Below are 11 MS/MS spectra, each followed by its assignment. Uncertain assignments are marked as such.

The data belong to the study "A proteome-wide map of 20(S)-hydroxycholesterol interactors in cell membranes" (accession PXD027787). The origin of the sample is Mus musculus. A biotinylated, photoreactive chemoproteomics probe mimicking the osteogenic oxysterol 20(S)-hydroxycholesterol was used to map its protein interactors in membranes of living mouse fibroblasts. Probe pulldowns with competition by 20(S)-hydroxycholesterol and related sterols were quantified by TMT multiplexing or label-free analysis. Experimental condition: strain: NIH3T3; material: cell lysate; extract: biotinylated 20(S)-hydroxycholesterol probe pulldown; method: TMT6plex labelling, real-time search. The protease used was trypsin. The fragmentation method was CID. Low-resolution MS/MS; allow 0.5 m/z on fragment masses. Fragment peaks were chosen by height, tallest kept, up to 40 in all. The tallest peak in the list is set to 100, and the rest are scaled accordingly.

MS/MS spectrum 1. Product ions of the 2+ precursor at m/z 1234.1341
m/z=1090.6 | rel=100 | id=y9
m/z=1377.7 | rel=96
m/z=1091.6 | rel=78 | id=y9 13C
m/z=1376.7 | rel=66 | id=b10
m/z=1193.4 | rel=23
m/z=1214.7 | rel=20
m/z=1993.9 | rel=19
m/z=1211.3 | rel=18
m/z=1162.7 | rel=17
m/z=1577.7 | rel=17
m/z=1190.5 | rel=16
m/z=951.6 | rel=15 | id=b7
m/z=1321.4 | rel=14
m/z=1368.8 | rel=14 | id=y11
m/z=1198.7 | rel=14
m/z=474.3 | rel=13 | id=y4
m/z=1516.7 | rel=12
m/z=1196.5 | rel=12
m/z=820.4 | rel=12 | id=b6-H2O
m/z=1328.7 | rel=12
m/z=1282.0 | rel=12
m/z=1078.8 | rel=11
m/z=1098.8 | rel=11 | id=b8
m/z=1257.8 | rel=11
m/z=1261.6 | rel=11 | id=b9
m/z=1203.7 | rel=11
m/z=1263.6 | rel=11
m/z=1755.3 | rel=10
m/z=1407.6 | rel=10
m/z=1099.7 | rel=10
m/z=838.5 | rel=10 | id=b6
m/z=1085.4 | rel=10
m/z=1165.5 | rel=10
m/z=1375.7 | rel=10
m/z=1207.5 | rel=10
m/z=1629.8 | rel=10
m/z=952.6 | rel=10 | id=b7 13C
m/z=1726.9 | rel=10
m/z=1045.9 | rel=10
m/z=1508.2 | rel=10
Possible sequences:
1. [TMT6plex]-AFGFSVIFYDPYLQDGIER isolated at M+1 (85%)
2. anything else (15%)
PTMs: a TMT 6/10/11-plex tag on the N-terminus
Backbone bonds with an ion: 6 of 18
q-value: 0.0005

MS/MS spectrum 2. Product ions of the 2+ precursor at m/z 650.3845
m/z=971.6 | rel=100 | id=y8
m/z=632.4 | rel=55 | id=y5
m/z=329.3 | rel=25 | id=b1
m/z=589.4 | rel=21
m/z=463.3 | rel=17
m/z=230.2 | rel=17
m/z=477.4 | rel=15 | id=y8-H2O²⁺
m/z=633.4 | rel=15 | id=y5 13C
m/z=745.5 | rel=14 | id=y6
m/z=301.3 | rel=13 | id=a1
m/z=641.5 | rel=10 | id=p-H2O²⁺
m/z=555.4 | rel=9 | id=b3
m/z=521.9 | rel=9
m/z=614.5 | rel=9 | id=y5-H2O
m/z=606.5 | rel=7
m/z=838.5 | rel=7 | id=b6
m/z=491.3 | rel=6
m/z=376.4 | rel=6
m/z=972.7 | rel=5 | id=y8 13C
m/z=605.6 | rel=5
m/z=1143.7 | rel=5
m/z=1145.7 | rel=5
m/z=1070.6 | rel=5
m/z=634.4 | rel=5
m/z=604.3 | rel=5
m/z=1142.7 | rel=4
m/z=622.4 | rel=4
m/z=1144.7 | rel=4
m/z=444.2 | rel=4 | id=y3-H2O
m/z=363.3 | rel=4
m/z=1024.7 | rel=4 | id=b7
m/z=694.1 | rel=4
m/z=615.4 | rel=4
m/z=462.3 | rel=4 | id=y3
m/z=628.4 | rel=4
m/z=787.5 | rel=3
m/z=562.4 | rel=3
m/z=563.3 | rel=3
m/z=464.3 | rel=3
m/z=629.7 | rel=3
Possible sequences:
1. [TMT6plex]-VPELGLWTR (99%)
PTMs: a TMT 6/10/11-plex tag on the N-terminus
Backbone bonds with an ion: 5 of 8
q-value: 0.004

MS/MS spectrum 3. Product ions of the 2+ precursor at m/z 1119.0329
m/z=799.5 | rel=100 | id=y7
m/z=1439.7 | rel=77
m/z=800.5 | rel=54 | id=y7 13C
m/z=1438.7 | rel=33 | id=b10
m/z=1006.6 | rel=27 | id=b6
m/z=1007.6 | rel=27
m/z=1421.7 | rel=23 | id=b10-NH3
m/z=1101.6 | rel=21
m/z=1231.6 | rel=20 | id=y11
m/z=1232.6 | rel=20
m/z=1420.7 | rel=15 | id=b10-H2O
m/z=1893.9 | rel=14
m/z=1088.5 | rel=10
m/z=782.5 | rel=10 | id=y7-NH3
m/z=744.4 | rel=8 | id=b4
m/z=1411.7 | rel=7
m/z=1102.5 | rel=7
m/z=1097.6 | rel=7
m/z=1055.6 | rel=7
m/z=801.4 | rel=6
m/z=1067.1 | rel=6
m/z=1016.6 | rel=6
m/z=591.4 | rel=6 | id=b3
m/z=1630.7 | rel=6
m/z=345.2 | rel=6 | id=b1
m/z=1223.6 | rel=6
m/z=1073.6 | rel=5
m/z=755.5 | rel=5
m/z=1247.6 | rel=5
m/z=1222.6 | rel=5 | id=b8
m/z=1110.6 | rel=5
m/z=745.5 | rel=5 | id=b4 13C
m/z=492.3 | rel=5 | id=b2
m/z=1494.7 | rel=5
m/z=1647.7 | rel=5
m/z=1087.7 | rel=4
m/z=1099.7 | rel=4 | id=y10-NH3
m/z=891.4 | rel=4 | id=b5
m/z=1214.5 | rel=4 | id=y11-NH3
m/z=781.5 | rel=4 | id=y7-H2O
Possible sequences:
1. [TMT6plex]-DFVH[Oxidation]FDDTSEPPTETVR (75%)
2. anything else (25%)

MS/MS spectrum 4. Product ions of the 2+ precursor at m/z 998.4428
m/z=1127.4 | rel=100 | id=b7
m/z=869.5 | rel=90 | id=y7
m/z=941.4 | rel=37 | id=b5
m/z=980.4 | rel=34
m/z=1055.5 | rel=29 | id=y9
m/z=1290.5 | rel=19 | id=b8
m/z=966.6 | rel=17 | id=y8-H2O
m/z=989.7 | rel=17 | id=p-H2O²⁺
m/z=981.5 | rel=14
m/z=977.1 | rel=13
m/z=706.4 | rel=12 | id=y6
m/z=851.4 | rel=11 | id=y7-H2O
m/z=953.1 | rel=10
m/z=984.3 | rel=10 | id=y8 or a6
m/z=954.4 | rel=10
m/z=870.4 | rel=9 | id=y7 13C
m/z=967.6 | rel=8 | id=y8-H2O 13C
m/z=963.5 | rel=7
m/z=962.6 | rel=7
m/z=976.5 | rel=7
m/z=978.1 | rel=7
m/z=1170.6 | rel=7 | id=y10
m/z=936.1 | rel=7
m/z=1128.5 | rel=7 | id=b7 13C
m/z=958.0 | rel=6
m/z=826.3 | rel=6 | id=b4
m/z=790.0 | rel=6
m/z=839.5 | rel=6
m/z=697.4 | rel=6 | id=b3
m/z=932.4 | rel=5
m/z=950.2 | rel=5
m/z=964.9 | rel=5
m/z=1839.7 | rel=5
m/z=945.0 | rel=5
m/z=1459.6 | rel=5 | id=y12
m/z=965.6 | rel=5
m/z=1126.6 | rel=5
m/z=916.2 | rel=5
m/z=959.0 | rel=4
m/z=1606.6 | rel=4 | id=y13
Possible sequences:
1. [TMT6plex]-C[Carbamidomethyl]FC[Carbamidomethyl]EDADYPYLGTR (99%)
PTMs: a TMT 6/10/11-plex tag on the N-terminus, carbamidomethylation on C1 and carbamidomethylation on C3
Backbone bonds with an ion: 7 of 13
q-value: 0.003

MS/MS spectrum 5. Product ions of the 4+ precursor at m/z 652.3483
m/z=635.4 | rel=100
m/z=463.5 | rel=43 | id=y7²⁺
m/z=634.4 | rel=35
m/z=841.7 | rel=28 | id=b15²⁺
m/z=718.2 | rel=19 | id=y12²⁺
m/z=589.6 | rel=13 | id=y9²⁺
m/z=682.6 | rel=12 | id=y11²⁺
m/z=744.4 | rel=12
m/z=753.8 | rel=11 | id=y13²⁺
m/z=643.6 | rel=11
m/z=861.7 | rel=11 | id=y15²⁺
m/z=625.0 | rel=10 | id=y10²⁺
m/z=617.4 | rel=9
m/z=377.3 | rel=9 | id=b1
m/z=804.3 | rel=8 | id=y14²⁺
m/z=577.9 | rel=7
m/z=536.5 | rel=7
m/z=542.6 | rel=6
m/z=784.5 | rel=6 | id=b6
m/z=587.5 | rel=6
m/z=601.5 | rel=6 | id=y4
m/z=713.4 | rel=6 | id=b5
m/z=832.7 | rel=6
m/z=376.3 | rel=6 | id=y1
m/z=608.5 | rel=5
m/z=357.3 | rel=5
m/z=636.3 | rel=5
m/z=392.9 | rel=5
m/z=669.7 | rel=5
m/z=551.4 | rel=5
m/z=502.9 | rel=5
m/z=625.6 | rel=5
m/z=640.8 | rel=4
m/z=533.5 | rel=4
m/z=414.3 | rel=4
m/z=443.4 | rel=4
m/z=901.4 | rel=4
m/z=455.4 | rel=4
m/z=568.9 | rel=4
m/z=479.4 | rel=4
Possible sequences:
1. [TMT6plex]-FPPAAATDTAADAHDPARPGAK[TMT6plex] (99%)
PTMs: a TMT 6/10/11-plex tag on the N-terminus and a TMT 6/10/11-plex tag on K22
Backbone bonds with an ion: 13 of 21
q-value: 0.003

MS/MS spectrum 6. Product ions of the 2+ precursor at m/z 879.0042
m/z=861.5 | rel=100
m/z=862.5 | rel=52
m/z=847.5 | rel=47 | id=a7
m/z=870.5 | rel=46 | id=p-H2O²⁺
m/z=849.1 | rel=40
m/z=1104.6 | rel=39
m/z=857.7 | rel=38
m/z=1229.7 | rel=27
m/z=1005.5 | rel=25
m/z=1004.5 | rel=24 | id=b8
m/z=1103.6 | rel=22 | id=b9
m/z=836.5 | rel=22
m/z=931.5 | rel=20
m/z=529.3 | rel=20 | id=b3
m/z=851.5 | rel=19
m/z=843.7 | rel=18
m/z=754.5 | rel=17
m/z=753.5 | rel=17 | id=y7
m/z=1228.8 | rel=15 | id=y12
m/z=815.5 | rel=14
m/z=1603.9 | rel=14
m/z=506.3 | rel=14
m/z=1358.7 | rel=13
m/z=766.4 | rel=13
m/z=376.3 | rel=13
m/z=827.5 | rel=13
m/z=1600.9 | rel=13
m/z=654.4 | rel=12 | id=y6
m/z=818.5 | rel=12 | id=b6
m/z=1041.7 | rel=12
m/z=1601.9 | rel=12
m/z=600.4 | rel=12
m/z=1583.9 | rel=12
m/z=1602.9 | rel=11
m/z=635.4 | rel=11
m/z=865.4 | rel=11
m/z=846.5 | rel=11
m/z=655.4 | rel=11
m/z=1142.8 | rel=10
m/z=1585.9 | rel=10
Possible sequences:
1. [TMT6plex]-GLESTTGEVPVVAIR (75%)
2. anything else (25%)

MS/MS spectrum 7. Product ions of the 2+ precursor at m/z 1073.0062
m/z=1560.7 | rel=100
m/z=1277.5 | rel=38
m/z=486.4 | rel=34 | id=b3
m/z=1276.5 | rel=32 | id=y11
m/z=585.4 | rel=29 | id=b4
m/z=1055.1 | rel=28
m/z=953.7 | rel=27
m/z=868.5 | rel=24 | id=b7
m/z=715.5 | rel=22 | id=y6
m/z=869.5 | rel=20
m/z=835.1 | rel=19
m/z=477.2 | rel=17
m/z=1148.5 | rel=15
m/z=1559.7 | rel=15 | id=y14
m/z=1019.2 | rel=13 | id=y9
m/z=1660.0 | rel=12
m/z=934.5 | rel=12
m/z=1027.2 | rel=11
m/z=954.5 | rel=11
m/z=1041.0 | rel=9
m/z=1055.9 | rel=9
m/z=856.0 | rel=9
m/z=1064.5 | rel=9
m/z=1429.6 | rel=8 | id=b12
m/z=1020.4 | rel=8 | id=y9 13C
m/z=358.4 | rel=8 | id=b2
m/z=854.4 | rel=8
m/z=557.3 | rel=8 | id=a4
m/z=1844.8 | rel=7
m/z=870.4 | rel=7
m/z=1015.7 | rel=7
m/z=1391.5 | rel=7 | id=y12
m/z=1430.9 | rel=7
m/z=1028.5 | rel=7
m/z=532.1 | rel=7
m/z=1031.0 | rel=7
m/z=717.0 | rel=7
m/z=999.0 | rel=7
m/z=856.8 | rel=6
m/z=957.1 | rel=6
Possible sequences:
1. [TMT6plex]-AGQVPADEQSGC[Carbamidomethyl]PAGWER isolated at M+1 (90%)
PTMs: a TMT 6/10/11-plex tag on the N-terminus and carbamidomethylation on C12
Backbone bonds with an ion: 7 of 17
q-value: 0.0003

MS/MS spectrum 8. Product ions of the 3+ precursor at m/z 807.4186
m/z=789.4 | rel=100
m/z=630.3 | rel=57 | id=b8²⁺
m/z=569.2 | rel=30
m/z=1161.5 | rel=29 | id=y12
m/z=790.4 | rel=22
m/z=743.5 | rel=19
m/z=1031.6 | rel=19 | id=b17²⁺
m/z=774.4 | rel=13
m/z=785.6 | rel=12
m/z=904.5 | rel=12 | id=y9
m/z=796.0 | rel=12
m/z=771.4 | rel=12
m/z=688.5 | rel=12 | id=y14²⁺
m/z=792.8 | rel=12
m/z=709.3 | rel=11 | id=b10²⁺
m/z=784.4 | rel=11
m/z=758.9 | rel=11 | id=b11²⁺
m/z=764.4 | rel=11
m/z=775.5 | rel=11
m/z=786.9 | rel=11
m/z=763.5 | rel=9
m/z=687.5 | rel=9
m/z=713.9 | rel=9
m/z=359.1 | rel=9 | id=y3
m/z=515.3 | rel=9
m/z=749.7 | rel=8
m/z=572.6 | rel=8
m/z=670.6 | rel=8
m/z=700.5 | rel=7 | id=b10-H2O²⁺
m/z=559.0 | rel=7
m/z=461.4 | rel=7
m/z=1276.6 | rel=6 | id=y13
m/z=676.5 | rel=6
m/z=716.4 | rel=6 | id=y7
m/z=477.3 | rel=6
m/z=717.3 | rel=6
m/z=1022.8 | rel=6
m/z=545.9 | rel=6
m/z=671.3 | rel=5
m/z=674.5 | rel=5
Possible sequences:
1. [TMT6plex]-K[TMT6plex]GTENGVN[Deamidated]GTVTSNGADSPR (85%)
2. anything else (15%)
PTMs: a TMT 6/10/11-plex tag on the N-terminus, a TMT 6/10/11-plex tag on K1 and deamidation on N8
Backbone bonds with an ion: 7 of 19
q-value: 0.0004

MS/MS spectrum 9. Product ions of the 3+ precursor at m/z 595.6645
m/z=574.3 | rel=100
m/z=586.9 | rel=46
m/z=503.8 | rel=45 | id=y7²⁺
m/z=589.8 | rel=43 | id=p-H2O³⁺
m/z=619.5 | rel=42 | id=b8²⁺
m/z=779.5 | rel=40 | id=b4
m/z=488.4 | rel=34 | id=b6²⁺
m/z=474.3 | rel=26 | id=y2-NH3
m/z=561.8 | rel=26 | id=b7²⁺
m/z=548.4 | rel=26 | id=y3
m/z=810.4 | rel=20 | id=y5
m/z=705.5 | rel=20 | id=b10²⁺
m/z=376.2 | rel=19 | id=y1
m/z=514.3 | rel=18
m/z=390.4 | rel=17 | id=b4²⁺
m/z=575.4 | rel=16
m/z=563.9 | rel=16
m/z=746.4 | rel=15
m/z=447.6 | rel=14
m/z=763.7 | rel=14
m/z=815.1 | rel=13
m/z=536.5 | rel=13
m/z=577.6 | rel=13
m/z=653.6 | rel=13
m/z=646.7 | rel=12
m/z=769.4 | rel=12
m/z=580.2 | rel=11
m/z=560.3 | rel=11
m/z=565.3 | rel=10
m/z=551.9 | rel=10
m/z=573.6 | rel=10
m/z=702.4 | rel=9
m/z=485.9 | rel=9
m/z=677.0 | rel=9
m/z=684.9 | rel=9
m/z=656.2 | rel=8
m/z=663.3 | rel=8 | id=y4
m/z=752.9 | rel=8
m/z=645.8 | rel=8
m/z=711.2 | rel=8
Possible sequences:
1. [TMT6plex]-LLWHPVM[Oxidation]N[Deamidated]GDK[TMT6plex] (95%)
PTMs: a TMT 6/10/11-plex tag on the N-terminus, oxidation on M7, deamidation on N8 and a TMT 6/10/11-plex tag on K11
Backbone bonds with an ion: 5 of 10
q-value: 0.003

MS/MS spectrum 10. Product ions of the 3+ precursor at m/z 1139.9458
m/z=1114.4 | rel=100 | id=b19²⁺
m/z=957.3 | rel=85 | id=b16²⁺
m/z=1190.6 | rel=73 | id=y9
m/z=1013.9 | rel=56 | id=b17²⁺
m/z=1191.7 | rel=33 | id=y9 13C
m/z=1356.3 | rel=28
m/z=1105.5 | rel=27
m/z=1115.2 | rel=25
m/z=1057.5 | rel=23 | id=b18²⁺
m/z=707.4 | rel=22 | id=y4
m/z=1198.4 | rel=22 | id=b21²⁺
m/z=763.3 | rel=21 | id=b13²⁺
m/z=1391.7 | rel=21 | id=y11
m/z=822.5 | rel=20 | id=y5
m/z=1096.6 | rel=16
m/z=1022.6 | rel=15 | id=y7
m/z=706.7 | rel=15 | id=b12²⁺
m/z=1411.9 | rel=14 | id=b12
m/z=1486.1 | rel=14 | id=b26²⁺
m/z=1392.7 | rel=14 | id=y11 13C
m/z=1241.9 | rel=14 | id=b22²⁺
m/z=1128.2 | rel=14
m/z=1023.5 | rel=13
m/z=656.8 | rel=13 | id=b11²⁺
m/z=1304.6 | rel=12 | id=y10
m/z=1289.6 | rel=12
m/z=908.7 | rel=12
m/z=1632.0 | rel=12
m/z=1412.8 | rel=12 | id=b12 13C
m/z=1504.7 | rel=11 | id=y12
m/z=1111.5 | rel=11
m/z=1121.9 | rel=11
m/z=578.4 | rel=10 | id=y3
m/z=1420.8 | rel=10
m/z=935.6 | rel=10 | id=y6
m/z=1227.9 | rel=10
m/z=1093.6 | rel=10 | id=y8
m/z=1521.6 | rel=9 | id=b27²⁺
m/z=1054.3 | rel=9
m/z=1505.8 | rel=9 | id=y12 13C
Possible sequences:
1. [TMT6plex]-LGRPSLSSEVGVIIC[Carbamidomethyl]DISNPASLDEMAK[TMT6plex] isolated at M+1 (90%)
2. [TMT6plex]-LGRPSLSSEVGVIIC[Carbamidomethyl]DISN[Deamidated]PASLDEMAK[TMT6plex] (5%)
PTMs: a TMT 6/10/11-plex tag on the N-terminus, carbamidomethylation on C15 and a TMT 6/10/11-plex tag on K28
Backbone bonds with an ion: 15 of 27
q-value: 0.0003

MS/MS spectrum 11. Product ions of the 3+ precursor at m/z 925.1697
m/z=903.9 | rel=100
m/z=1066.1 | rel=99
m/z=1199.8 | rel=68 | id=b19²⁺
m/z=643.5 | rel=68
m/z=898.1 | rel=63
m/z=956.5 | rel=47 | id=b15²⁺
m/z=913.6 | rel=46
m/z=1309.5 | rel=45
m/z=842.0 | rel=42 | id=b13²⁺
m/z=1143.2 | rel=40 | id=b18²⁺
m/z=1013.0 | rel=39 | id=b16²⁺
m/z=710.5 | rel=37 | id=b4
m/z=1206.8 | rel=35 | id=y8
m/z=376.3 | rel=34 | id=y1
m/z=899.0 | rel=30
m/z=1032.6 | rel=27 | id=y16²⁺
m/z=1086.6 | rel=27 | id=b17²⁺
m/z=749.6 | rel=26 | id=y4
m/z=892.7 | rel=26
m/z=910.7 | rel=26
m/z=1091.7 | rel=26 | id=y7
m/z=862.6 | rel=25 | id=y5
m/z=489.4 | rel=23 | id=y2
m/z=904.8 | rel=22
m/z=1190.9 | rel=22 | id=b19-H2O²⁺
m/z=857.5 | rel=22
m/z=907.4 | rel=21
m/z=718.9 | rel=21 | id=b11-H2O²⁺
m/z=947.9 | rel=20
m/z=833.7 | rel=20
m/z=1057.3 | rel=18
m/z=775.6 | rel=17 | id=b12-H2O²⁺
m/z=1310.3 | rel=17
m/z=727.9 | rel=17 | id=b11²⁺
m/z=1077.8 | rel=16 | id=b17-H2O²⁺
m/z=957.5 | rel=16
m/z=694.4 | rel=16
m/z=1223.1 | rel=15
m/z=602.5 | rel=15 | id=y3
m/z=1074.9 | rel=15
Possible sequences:
1. [TMT6plex]-IITH[Oxidation]PNFNGNTLDNDIM[Oxidation]LIK[TMT6plex] (65%)
2. anything else (35%)